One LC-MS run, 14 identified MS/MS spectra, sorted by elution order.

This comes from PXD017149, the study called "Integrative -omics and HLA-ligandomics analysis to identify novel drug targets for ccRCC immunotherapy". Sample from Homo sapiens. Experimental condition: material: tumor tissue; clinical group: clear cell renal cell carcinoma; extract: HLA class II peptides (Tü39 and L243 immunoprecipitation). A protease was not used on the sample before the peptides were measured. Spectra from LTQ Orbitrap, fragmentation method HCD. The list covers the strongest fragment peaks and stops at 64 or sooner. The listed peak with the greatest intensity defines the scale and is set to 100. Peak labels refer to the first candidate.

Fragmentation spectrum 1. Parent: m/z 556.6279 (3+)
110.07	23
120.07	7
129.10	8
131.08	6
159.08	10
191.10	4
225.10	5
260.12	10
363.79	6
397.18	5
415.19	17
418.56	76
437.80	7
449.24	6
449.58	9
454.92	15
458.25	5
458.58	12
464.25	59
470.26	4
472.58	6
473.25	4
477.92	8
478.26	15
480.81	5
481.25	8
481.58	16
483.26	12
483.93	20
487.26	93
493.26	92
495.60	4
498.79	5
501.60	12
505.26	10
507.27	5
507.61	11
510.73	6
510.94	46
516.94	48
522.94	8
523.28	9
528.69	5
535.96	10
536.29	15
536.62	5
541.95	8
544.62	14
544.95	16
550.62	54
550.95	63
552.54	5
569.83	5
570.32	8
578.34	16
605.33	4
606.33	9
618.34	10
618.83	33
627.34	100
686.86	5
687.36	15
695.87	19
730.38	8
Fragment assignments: y(1) (120.07), y(2) (191.10), y(4) (415.19), b(10)^2+ (569.83), b(11)^2+ (627.34), b(12)^2+ (695.87), y(3)-H2O (260.12), y(4)-H2O (397.18), b(11)-H2O^2+ (618.34), b(11)-NH3^2+ (618.83), b(12)-H2O^2+ (686.86), b(12)-NH3^2+ (687.36), b(13)-H2O^2+ (730.38), precursor-H2O^3+ (550.62), precursor-NH3^3+ (550.95), H immonium (110.07)
Interpretation: GRRTLRVQGNDHSAT, probable
PTMs: none
Elemental formula: C66H114N28O23
Precursor mass error: +0.4 ppm
Backbone bonds with an ion: 5 of 14

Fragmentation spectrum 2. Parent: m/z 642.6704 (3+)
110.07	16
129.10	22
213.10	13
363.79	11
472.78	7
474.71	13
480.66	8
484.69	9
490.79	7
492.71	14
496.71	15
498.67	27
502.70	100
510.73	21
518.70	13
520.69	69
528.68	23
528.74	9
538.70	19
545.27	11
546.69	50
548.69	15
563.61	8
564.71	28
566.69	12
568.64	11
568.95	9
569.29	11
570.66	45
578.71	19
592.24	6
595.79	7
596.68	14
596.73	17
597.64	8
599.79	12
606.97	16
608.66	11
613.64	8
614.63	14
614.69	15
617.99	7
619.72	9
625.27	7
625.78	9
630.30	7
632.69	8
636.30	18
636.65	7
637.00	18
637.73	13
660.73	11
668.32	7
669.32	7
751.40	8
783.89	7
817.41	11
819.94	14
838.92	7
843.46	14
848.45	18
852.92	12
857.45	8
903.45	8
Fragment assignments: y(2) (213.10), y(8) (903.45), y(14)^2+ (751.40), y(15)^2+ (819.94), b(15)^2+ (857.45), b(15)-H2O^2+ (848.45), precursor-NH3^3+ (637.00), H immonium (110.07)
Interpretation: TWHKRGGSLPARHQTHG, probable
PTMs: none
Elemental formula: C83H128N32O22
Precursor mass error: +0.7 ppm
Backbone bonds with an ion: 4 of 16

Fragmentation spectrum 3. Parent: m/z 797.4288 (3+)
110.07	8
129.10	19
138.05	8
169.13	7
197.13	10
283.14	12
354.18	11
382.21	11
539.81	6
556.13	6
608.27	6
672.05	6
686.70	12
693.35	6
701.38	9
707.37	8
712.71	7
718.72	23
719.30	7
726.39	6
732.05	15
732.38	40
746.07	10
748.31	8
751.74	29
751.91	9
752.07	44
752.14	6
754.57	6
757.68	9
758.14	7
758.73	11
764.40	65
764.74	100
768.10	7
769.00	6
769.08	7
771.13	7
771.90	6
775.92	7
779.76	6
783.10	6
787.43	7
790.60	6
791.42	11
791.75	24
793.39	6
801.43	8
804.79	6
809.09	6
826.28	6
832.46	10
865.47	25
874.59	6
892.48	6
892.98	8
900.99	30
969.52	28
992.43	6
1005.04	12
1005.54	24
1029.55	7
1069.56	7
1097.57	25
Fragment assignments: y(10)^2+ (539.81), y(12)^2+ (701.38), y(13)^2+ (751.91), y(14)^2+ (801.43), y(15)^2+ (865.47), y(16)^2+ (900.99), y(17)^2+ (969.52), y(18)^2+ (1005.04), y(20)^2+ (1097.57), y(20)^3+ (732.05), y(21)^3+ (764.40), b(2) (197.13), b(4) (382.21), y(16)-NH3^2+ (892.48), a(2) (169.13), precursor-H2O^3+ (791.42), precursor-NH3^3+ (791.75), int(PGQ) (283.14), int(PGQA) (354.18), H immonium (110.07), y(20)^3+ isotope (732.38), y(21)^3+ isotope (764.74), y(16)-NH3^2+ isotope (892.98), y(18)^2+ isotope (1005.54)
Interpretation: VPGQAHAQVTWHKRGGSLPARH, probable
PTMs: none
Elemental formula: C105H164N38O27
Precursor mass error: +0.7 ppm
Backbone bonds with an ion: 10 of 21

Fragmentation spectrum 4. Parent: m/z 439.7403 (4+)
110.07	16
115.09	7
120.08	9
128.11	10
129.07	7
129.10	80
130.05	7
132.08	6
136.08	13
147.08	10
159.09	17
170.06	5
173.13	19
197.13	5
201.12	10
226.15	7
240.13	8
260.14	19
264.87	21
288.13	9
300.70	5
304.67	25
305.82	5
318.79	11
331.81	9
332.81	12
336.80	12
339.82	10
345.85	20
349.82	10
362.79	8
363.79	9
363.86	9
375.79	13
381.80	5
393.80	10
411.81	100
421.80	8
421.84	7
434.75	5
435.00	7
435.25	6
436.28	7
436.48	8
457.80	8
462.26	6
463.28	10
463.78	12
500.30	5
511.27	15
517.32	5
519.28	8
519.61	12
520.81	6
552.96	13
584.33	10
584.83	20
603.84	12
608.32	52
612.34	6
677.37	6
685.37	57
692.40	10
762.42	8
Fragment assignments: y(1) (147.08), y(4) (511.27), y(5) (608.32), y(5)^2+ (304.67), y(11)^2+ (603.84), y(12)^2+ (685.37), y(13)^3+ (519.28), y(14)^3+ (552.96), b(2) (201.12), b(9)^3+ (345.85), y(1)-H2O (129.07), y(1)-NH3 (130.05), a(2) (173.13), H immonium (110.07), Y immonium (136.08), W immonium (159.09), y(13)^3+ isotope (519.61)
Interpretation: VTWYKRGGSLPARHQ, confident
PTMs: none
Elemental formula: C79H122N26O20
Precursor mass error: -0.4 ppm
Backbone bonds with an ion: 8 of 14

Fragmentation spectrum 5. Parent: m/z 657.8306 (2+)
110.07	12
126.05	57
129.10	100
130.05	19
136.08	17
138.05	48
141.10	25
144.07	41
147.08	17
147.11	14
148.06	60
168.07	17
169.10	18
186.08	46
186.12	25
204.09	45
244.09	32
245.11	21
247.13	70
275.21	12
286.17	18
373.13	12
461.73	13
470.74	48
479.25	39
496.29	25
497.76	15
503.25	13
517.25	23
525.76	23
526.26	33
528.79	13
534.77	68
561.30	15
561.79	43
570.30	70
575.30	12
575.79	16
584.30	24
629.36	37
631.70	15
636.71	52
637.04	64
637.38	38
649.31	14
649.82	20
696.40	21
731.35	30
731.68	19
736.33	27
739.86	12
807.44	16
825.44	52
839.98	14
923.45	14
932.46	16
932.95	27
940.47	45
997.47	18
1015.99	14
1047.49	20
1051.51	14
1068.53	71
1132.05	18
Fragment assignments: y(1) (148.06), y(2) (247.13), b(5) (496.29), b(7) (696.40), b(8) (825.44), b(9) (940.47), b(9)^2+ (470.74), b(10) (1068.53), b(10)^2+ (534.77), b(11)^2+ (584.30), y(1)-H2O (130.05), b(8)-H2O (807.44), b(9)-H2O^2+ (461.73), b(10)-H2O^2+ (525.76), b(10)-NH3^2+ (526.26), b(11)-H2O^2+ (575.30), b(11)-NH3^2+ (575.79), precursor-NH3^2+ (649.31), int(EDQ) (373.13), precursor-NH3^2+ isotope (649.82)
Interpretation: [-17.0265]-QAGKKSLEDQVE, confident
PTMs: cyclisation to pyroglutamate on the N-terminus
Elemental formula: C55H91N15O22
Precursor mass error: +0.3 ppm
Backbone bonds with an ion: 6 of 11

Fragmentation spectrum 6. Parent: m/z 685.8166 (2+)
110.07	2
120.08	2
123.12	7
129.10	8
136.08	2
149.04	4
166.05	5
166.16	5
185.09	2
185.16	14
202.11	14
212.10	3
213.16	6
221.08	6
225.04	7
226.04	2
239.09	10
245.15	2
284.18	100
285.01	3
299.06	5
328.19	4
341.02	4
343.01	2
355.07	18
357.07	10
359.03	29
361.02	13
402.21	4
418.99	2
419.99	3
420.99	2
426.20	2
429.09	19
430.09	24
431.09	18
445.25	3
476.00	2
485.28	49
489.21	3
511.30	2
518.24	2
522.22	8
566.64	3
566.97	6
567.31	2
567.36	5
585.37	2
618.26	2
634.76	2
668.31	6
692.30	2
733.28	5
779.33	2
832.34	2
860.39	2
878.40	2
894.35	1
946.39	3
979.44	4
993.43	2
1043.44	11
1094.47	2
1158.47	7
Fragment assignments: y(1) (166.05), y(4) (489.21), y(5) (618.26), y(6) (733.28), y(7) (832.34), y(8) (946.39), y(9) (1043.44), y(9)^2+ (522.22), y(10) (1158.47), b(2) (213.16), b(3) (328.19), y(9)-CH4SO (979.44), y(10)-CH4SO (1094.47), a(2) (185.16), H immonium (110.07)
Interpretation: IVDPNVDEHSVM[+15.9949], probable
PTMs: oxidation on M12
Elemental formula: C57H91N15O22S
Precursor mass error: +0.2 ppm
Backbone bonds with an ion: 8 of 11

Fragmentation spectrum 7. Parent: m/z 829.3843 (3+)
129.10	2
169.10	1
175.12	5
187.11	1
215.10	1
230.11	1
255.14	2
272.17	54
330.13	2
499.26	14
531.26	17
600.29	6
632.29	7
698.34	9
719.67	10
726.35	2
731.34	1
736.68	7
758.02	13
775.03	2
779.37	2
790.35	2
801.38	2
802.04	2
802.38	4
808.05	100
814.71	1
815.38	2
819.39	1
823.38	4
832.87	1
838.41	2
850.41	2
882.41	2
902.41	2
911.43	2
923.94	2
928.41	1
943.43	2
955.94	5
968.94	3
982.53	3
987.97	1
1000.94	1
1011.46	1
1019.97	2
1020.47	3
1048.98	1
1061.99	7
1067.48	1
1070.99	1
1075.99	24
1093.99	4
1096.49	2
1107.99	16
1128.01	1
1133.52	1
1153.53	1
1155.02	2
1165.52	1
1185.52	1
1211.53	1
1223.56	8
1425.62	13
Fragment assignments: y(1) (175.12), y(2) (272.17), y(9)^2+ (531.26), y(11)^2+ (632.29), y(18)^3+ (719.67), y(19)^3+ (758.02), b(2) (215.10), b(3) (330.13), b(10) (1223.56), b(12) (1425.62), b(19)^2+ (1107.99), y(2)-NH3 (255.14), y(6)-NH3 (815.38), y(7)-NH3 (902.41), y(9)-CH4SO^2+ (499.26), y(11)-CH4SO^2+ (600.29), y(14)-NH3^2+ (832.87), y(15)-NH3^2+ (882.41), y(16)-NH3^2+ (955.94), y(17)-NH3^2+ (1019.97), y(19)-NH3^2+ (1128.01), y(20)-NH3^2+ (1185.52), a(2) (187.11), precursor-CH4SO^3+ (808.05), precursor-H2O^3+ (823.38), int(AAS) (230.11), y(17)-NH3^2+ isotope (1020.47)
Interpretation: VDDTQFVRFDSDAASQRM[+15.9949]EPR, probable
PTMs: oxidation on M18
Elemental formula: C103H160N32O38S
Precursor mass error: +0.8 ppm
Backbone bonds with an ion: 6 of 20

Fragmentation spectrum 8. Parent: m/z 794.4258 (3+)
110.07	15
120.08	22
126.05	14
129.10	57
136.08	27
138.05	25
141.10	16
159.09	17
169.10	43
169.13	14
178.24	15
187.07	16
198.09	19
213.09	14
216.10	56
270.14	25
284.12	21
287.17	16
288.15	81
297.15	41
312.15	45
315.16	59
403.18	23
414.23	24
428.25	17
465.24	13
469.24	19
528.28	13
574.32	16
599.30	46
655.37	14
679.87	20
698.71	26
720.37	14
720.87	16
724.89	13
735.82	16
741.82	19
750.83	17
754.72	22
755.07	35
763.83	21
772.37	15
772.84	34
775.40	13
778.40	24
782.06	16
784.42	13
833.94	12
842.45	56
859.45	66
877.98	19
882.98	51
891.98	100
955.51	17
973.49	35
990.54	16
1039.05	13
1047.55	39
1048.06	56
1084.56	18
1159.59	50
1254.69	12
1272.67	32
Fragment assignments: y(3) (288.15), y(4) (403.18), y(6) (599.30), y(11) (1084.56), y(17)^2+ (955.51), b(3) (216.10), b(9)^2+ (528.28), b(14)^2+ (778.40), b(15)^2+ (842.45), b(16)^2+ (891.98), b(19)^2+ (1047.55), y(3)-H2O (270.14), b(3)-H2O (198.09), b(15)-NH3^2+ (833.94), b(16)-H2O^2+ (882.98), b(19)-NH3^2+ (1039.05), int(DPA) (284.12), int(PVD) (312.15), W immonium (159.09), b(19)^2+ isotope (1048.06)
Interpretation: GTGQKQIWRIEGSNKVPVDPAT, probable
PTMs: none
Elemental formula: C104H169N31O33
Precursor mass error: +2.4 ppm
Backbone bonds with an ion: 9 of 21

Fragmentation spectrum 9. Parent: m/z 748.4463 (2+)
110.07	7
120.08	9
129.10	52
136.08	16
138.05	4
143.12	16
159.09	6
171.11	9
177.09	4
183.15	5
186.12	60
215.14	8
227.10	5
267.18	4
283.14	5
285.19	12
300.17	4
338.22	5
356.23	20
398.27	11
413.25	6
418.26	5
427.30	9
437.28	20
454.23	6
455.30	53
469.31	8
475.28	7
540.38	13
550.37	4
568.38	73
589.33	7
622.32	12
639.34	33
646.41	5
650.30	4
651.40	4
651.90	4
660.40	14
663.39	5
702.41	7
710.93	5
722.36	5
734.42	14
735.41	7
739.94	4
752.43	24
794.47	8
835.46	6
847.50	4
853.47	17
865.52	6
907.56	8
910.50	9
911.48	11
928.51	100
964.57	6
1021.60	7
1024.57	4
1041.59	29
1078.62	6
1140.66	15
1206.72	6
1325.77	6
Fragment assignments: y(2) (177.09), y(4) (418.26), y(5) (475.28), y(6) (589.33), y(7) (702.41), y(9) (928.51), y(10) (1041.59), y(11) (1140.66), y(13) (1325.77), y(13)^2+ (663.39), b(2) (171.11), b(4) (356.23), b(5) (455.30), b(6) (568.38), b(8) (794.47), b(9) (907.56), b(10) (1021.60), b(11) (1078.62), b(12) (1206.72), b(13)^2+ (660.40), b(14)^2+ (710.93), y(9)-H2O (910.50), y(9)-NH3 (911.48), y(10)-NH3 (1024.57), b(4)-H2O (338.22), b(5)-H2O (437.28), b(6)-H2O (550.37), b(13)-H2O^2+ (651.40), a(2) (143.12), a(5) (427.30), a(6) (540.38), precursor-NH3^2+ (739.94), int(GK) (186.12), int(LT) (215.14), int(PE) (227.10), int(VGK) (285.19), int(NGK) (300.17), int(GKVI) (398.27), int(LNGK) (413.25), int(PELN) (454.23), int(PELNGK) (639.34), b(13)-H2O^2+ isotope (651.90)
Interpretation: AVGKVIPELNGKLTG, confident
PTMs: none
Elemental formula: C67H118N18O20
Precursor mass error: +0.7 ppm
Backbone bonds with an ion: 11 of 14

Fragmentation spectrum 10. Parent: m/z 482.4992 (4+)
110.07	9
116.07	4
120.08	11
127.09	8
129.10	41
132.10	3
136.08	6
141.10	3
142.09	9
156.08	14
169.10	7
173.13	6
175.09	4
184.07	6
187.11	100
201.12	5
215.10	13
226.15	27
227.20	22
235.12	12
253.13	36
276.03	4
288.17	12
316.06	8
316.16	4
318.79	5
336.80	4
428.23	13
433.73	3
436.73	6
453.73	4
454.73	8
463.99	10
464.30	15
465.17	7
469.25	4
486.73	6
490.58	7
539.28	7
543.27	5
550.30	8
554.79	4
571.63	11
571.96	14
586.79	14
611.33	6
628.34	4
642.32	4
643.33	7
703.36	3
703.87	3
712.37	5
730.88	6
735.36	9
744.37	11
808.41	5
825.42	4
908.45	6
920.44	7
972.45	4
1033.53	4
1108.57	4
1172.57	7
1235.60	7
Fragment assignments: y(1) (132.10), y(8)^2+ (453.73), b(2) (226.15), b(4) (469.25), b(9) (1108.57), b(9)^2+ (554.79), b(10)^2+ (611.33), b(3)-H2O^2+ (169.10), Y immonium (136.08)
Interpretation: KPENLLYYSLDEDSKI, probable
PTMs: none
Elemental formula: C87H135N19O30
Precursor mass error: +2.8 ppm
Backbone bonds with an ion: 6 of 15

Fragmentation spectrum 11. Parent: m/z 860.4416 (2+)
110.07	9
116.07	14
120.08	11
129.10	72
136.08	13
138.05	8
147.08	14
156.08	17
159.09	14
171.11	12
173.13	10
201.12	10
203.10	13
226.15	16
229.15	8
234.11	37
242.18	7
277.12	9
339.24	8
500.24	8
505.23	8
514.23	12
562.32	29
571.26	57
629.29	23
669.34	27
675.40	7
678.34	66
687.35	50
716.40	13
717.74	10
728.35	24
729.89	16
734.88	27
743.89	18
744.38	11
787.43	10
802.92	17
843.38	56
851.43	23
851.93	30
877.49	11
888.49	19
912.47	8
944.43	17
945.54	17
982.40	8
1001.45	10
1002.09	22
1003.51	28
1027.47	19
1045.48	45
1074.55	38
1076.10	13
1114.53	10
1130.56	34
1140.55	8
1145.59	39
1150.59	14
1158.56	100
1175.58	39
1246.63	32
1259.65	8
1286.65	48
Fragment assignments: y(1) (147.08), y(2) (234.11), y(5) (562.32), y(6) (675.40), y(8) (877.49), y(14)^2+ (802.92), b(4) (500.24), b(5) (629.29), b(6) (728.35), b(7) (843.38), b(8) (944.43), b(9) (1045.48), b(10) (1158.56), b(11) (1286.65), b(12)^2+ (687.35), b(13)^2+ (743.89), b(9)-H2O (1027.47), b(9)-H2O^2+ (514.23), b(10)-H2O (1140.55), b(12)-H2O^2+ (678.34), b(13)-H2O^2+ (734.88), a(10) (1130.56), precursor-H2O^2+ (851.43), precursor-NH3^2+ (851.93), int(SL-CO) (173.13), int(SL) (201.12), int(TT) (203.10), int(LK) (242.18)
Interpretation: DRDLEVDTTLKSLSQ, confident
PTMs: none
Elemental formula: C71H122N20O29
Precursor mass error: -0.0 ppm
Backbone bonds with an ion: 12 of 14

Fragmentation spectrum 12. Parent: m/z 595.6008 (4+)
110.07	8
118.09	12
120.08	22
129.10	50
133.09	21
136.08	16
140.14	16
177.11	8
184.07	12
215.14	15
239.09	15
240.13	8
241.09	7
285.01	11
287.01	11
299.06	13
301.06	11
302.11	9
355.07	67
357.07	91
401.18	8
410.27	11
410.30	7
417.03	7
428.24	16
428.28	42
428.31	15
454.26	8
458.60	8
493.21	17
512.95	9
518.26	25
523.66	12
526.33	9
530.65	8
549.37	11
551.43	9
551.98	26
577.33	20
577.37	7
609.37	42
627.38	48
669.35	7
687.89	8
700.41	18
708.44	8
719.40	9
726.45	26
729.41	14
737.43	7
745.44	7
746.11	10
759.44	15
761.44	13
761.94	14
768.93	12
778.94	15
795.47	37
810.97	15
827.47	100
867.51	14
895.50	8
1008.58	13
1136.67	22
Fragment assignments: y(1) (118.09), y(5) (518.26), y(7) (759.44), y(14)^2+ (729.41), y(15)^2+ (778.94), y(16)^2+ (827.47), y(16)^3+ (551.98), b(6) (526.33), b(7) (627.38), b(8) (726.45), b(16)^2+ (761.44), b(17)^2+ (810.97), b(18)^2+ (867.51), y(5)-CH4SO (454.26), y(16)-CH4SO^2+ (795.47), b(7)-H2O (609.37), b(8)-H2O (708.44), int(PGM[+15.9949]) (302.11), int(PGM[+15.9949]V) (401.18), b(16)^2+ isotope (761.94)
Interpretation: KIGGIGTVPVGRVETGVLKPGM[+15.9949]VV, probable
PTMs: oxidation on M22
Elemental formula: C106H187N29O30S
Precursor mass error: +0.9 ppm
Backbone bonds with an ion: 10 of 23

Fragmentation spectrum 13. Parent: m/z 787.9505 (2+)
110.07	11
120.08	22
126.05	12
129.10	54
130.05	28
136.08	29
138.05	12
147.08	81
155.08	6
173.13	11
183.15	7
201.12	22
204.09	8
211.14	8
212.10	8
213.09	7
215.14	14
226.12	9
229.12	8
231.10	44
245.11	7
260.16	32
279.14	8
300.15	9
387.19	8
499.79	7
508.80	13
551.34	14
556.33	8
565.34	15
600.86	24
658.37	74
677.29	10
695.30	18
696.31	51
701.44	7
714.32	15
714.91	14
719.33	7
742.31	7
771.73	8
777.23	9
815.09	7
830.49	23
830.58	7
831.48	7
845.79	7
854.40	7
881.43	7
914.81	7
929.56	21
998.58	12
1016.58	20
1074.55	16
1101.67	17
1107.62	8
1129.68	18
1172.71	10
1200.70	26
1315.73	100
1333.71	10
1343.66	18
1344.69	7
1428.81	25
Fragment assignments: y(1) (147.08), y(2) (260.16), y(12) (1333.71), b(6) (701.44), b(7) (830.49), b(8) (929.56), b(9) (1016.58), b(9)^2+ (508.80), b(10) (1129.68), b(10)^2+ (565.34), b(11) (1200.70), b(11)^2+ (600.86), b(12) (1315.73), b(12)^2+ (658.37), b(13) (1428.81), b(13)^2+ (714.91), y(1)-NH3 (130.05), b(9)-H2O (998.58), b(9)-H2O^2+ (499.79), b(10)-H2O^2+ (556.33), a(10) (1101.67), a(11) (1172.71), int(SL-CO) (173.13), int(SL) (201.12), int(EV) (229.12), int(LAD) (300.15), int(SLAD) (387.19), F immonium (120.08)
Interpretation: LKGRVFEVSLADLQ, confident
PTMs: none
Elemental formula: C71H119N19O21
Precursor mass error: +2.3 ppm
Backbone bonds with an ion: 9 of 13

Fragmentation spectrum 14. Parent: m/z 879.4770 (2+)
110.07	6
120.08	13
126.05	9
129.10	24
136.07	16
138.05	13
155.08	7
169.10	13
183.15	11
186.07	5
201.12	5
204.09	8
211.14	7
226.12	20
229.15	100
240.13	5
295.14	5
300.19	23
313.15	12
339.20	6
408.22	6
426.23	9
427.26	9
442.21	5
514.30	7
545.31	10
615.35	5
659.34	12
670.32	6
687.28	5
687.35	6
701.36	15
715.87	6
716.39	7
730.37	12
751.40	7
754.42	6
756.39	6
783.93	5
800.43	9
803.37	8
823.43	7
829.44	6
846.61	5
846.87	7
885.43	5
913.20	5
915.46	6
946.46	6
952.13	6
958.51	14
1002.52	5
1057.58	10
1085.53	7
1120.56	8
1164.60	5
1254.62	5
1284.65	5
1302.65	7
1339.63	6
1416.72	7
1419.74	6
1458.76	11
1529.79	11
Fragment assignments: y(2) (229.15), y(3) (300.19), y(10) (958.51), y(11) (1057.58), y(14) (1419.74), b(2) (211.14), b(3) (339.20), b(4) (426.23), b(6) (701.36), b(7) (800.43), b(8) (915.46), b(14) (1458.76), b(15) (1529.79), b(4)-H2O (408.22), b(10)-H2O (1085.53), b(12)-H2O (1284.65), b(15)-H2O^2+ (756.39), a(2) (183.15), int(AP) (169.10), int(PQ) (226.12), int(PQS-H2O) (295.14), int(PQS) (313.15), int(PQSFQV) (687.35), F immonium (120.08)
Interpretation: LPQSFQVDTSKAGVAPL, confident
PTMs: none
Elemental formula: C79H128N20O25
Precursor mass error: +2.0 ppm
Backbone bonds with an ion: 8 of 16